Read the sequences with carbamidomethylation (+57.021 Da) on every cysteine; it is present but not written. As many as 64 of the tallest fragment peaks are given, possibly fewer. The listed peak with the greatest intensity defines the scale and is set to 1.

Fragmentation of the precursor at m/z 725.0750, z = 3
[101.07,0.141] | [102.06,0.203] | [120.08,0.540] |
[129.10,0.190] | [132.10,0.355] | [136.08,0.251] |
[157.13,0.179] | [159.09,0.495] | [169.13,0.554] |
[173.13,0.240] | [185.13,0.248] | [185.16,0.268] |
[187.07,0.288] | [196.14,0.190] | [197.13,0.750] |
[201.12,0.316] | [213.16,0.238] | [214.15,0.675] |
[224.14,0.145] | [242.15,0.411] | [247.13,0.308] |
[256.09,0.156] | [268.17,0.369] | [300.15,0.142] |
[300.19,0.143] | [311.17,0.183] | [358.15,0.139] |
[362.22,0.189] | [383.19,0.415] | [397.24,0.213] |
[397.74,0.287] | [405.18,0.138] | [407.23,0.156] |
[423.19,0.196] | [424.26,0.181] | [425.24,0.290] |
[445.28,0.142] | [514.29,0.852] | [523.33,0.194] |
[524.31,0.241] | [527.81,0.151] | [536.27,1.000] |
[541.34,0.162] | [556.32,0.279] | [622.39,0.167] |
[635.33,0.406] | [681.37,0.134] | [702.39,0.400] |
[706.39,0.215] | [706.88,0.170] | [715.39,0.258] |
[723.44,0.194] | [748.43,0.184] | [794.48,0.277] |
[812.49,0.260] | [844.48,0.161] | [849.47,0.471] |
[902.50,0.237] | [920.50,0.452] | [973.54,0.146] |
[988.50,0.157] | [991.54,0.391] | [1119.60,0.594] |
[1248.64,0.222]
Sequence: QLSIVVTALEGAAATLVPVADL plus a sodium ion in place of a proton (+21.982 Da), site not determined
Estimated confidence: probable
Protein: Aminopeptidase NAALADL1 (Naaladl1, Q7M758)
Protein positions: 724-745
Species: Mus musculus
Measured neutral mass: 2172.203 Da
Peak identities: a1 (101.07), Imm-E (102.06), y1 (132.10), int(AL-CO) (157.13), int(VP-CO) (169.13), int(LS-CO) (173.13), int(AL) (185.13), int(IV-CO) (185.16), int(EG) (187.07), int(VP) (197.13), int(LS) (201.12), int(IV) (213.16), a2 (214.15), b2-H2O (224.14), b2 (242.15), int(PVA) (268.17), int(LEG) (300.15), int(SIV) (300.19), b3-H2O (311.17), int(PVAD[Cation:Na]) (405.18), b4-H2O (424.26), b4-NH3 (425.24), b5-H2O (523.33), b5-NH3 (524.31), y5 (536.27), b5 (541.34), b6-H2O (622.39), y6 (635.33), b7-H2O (723.44), y7 (748.43), b8-H2O (794.48), b8 (812.49), y8 (849.47), y9 (920.50), y10-H2O (973.54), y10 (991.54), y12 (1119.60), y13 (1248.64)

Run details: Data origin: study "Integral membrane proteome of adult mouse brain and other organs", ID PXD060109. The sample derives from Mus musculus. Sample details: genotype: wild type; material: intestine; extract: integral membrane fraction (carbonate-extracted); time: adult. Digest: trypsin.